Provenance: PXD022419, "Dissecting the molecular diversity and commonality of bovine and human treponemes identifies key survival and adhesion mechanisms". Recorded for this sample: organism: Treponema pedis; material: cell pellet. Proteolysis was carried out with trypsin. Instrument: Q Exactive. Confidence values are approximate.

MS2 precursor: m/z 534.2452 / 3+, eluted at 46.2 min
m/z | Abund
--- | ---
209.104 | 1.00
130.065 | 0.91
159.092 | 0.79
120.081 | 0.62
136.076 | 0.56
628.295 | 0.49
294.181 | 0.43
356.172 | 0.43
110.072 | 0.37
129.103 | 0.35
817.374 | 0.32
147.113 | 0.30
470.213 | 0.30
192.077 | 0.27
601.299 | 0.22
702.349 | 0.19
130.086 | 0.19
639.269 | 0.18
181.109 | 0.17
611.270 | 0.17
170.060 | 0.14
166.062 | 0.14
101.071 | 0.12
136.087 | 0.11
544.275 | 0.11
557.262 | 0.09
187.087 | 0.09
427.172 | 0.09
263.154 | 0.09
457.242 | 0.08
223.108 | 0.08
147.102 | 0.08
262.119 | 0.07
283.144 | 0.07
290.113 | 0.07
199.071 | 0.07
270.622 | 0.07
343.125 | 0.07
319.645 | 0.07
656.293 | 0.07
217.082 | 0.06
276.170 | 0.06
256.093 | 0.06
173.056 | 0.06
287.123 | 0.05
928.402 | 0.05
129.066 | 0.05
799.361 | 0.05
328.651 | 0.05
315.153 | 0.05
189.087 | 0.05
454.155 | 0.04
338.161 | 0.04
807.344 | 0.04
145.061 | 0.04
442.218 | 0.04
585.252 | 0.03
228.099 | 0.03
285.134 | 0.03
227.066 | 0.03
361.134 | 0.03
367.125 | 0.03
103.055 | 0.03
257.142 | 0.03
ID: AHFNWQDTGSYFK
Reliability: very high
PTMs: none | Molecular formula: C75H97N19O21 | Theoretical neutral mass: 1599.7106 Da | Explained intensity: 73% | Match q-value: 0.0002 | Neutral mass: 1599.714 Da | Residues whose order the peaks leave open: A1-H2
Fragment annotation: 147.113 y1; 294.181 y2; 457.242 y3; 544.275 y4; 601.299 y5; 702.349 y6; 817.374 y7; 209.104 b2; 356.172 b3; 470.213 b4; 656.293 b5; 328.651 b5(2+); 129.103 y1-18; 130.086 y1-17; 276.170 y2-18; 799.361 y7-18; 928.402 y8-17; 338.161 b3-18; 639.269 b5-17; 319.645 b5-18(2+); 181.109 a2; 442.218 a4; 628.295 a5; 145.061 int(GS); 189.087 int(DT-28); 199.071 int(DT-18); 217.082 int(DT); 257.142 int(HF-28); 262.119 int(FN); 285.134 int(HF); 361.134 int(DTGS); 101.071 imm Q; 110.072 imm H; 120.081 imm F; 136.076 imm Y; 159.092 imm W